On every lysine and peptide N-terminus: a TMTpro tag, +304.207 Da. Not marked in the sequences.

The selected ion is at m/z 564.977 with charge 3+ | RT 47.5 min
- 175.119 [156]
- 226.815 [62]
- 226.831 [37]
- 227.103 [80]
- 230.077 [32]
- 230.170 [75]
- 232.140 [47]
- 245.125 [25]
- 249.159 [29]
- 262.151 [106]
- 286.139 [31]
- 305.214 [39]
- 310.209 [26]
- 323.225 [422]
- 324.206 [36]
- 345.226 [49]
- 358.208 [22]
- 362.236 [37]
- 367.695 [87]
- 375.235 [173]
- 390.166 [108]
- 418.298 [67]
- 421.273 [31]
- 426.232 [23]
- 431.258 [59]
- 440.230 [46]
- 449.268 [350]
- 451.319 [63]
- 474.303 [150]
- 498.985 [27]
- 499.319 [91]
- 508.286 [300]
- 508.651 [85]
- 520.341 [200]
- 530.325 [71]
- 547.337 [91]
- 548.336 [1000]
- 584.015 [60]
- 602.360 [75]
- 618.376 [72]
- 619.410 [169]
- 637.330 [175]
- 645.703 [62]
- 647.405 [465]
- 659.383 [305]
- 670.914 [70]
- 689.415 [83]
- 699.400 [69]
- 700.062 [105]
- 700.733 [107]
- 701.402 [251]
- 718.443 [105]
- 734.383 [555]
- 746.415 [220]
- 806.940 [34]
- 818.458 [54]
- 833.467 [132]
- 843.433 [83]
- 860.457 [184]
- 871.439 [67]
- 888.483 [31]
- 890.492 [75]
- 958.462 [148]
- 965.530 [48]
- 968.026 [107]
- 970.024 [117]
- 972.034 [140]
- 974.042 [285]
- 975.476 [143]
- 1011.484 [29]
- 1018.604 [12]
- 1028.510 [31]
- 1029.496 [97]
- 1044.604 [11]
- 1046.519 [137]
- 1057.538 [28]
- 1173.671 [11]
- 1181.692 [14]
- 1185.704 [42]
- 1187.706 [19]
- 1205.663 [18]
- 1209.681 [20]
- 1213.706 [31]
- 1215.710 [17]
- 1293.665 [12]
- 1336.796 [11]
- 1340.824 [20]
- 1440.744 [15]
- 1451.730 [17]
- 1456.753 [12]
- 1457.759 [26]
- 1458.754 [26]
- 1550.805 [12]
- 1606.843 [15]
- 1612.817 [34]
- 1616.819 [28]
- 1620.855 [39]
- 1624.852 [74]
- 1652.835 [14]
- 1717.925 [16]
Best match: GSVVADNSGQVLSR [99%]
PTMs: only the fixed ones
Chemical formula: C64[13C]7H122N20[15N]2O25
Monoisotopic mass: 1691.9127 Da
Share of listed intensity explained: 49%
Backbone bonds with an ion: 13 of 13
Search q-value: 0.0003
Taxon: Bdellovibrio bacteriovorus
Precursor neutral mass: 1691.909 Da
Matched peaks:
y1: 175.119
y2: 262.151
y3: 375.235
y4: 474.303
y5: 602.360
y6: 659.383
y7: 746.415
y8: 860.457
y9: 975.476
y10: 1046.519
b1: 362.236
b2: 449.268
b3: 548.336
b4: 647.405
b5: 718.443
b6: 833.467
y2-NH3: 245.125
y3-NH3: 358.208
y8-NH3: 843.433
y9-NH3: 958.462
y10-H2O: 1028.510
y10-NH3: 1029.496
b2-H2O: 431.258
b3-H2O: 530.325
a2: 421.273
a3: 520.341
a4: 619.410
internal DN: 230.077
internal VAD: 286.139
cleaved tag: 305.214

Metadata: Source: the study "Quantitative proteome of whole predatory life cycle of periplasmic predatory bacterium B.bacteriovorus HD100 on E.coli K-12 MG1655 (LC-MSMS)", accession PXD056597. Taxonomy: Bdellovibrio bacteriovorus HD100. Conditions of this sample: strain: HD100 and K-12 MG1655; material: cell pellet; genotype: wild type; medium: Ca/HEPES buffer. Digestion of the proteins employed trypsin. Note that the instrument was Orbitrap Fusion Lumos.